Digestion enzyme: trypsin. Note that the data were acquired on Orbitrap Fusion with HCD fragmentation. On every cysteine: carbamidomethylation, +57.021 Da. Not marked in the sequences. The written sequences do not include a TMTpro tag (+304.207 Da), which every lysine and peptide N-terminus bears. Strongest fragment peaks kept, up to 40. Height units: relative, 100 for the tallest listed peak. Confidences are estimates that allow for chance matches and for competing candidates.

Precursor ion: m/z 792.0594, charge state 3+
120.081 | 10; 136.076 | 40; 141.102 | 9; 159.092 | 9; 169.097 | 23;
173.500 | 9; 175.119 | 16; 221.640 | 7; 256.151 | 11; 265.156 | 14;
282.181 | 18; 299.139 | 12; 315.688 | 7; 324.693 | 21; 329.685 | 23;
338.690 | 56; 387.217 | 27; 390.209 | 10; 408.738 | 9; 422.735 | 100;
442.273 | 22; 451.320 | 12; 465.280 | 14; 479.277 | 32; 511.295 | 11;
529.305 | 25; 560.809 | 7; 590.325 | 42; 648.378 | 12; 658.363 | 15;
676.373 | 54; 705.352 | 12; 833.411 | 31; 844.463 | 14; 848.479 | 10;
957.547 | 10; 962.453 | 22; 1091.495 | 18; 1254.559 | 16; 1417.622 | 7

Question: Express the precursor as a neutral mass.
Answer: Applying (m/z − 1.00728) × 3 yields 2373.156 Da.

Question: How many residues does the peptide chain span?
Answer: Peptide length = 18 residues.

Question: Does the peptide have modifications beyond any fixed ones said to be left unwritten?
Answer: No, none to report.

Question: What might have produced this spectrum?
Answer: HSFPALYYEEGADSLSQR
Conf.: 99%

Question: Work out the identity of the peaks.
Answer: imm F 120.081, imm Y 136.076, PA-CO internal 141.102, PA internal 169.097, y1 175.119, b1++ 221.640, b2-H2O++ 256.151, b2++ 265.156, PAL internal 282.181, b3-H2O++ 329.685, b3++ 338.690, b4++ 387.217, y3 390.209, b5++ 422.735, b1 442.273, b6++ 479.277, b2-H2O 511.295, b2 529.305, b7++ 560.809, y5 590.325, a3 648.378, b3-H2O 658.363, b3 676.373, y6 705.352, y8 833.411, b5 844.463, b6 957.547, y9 962.453, y10 1091.495, y11 1254.559, y12 1417.622

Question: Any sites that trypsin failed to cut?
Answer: No missed cleavages.